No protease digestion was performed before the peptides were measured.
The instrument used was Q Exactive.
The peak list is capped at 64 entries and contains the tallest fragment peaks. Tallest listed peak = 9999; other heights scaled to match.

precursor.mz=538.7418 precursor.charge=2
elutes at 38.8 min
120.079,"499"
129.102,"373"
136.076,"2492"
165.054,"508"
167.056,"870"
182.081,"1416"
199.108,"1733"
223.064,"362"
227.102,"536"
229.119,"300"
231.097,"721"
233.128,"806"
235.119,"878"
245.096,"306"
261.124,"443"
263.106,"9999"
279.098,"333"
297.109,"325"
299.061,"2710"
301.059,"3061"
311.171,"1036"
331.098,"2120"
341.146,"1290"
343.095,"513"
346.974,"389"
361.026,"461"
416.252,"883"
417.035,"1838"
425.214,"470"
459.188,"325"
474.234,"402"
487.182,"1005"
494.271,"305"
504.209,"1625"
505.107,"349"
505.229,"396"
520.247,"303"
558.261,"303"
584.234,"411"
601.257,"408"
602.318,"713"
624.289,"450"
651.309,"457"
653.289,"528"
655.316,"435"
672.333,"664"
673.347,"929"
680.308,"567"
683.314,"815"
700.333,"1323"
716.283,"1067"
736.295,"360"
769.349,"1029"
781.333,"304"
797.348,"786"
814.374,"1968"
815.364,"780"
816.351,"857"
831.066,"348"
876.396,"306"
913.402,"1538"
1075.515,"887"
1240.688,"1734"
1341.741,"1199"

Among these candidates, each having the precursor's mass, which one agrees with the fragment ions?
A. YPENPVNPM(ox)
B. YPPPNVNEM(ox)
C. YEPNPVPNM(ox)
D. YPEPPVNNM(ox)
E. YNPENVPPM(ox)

A, sequence YPENPVNPM(ox). Matched ions (b and y): 8 for A, 3 for B, 4 for C, 3 for D and 4 for E.

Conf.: very strong
Peak labels: 263.106 [y2], 816.351 [y7], 913.402 [y8], 261.124 [b2], 504.209 [b4], 601.257 [b5], 700.333 [b6], 814.374 [b7], 199.108 [y2-CH4SO], 245.096 [y2-H2O], 459.188 [y4-NH3], 487.182 [b4-NH3], 584.234 [b5-NH3], 683.314 [b6-NH3], 797.348 [b7-NH3], 233.128 [a2], 672.333 [a6], 311.171 [int(NPV)], 341.146 [int(PEN)], 425.214 [int(NPVN)], 651.309 [int(PENPVN)], 136.076 [imm. Y]